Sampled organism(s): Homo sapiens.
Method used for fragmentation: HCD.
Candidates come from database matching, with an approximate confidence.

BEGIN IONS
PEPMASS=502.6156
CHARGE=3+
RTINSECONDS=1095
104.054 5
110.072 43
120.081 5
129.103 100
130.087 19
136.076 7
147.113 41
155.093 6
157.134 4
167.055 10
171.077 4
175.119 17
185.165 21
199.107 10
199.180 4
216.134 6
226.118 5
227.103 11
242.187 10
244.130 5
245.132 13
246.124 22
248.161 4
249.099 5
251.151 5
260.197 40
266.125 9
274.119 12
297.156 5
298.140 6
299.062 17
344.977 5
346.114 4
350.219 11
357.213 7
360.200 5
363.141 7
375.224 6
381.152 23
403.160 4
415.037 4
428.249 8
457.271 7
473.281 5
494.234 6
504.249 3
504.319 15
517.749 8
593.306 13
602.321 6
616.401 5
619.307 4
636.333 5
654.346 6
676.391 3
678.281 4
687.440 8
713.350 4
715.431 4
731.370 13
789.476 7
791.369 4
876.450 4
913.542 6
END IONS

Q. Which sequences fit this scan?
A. VIHQDPEALKDIK
Confidence: secure
Also possible: none found

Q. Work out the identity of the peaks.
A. immonium H (110.072) | y1-H2O (129.103) | y1-NH3 (130.087) | y1 (147.113) | a2 (185.165) | y2-H2O (242.187) | y2 (260.197) | b5(2+) (297.156) | internal-PEA (298.140) | b3 (350.219) | y3-H2O (357.213) | y3 (375.224) | internal-HQD (381.152) | internal-ALKD (428.249) | y8(2+) (457.271) | internal-IHQD (494.234) | b5 (593.306) | y5 (616.401) | internal-PEALKD (654.346) | y6 (687.440) | y8 (913.542)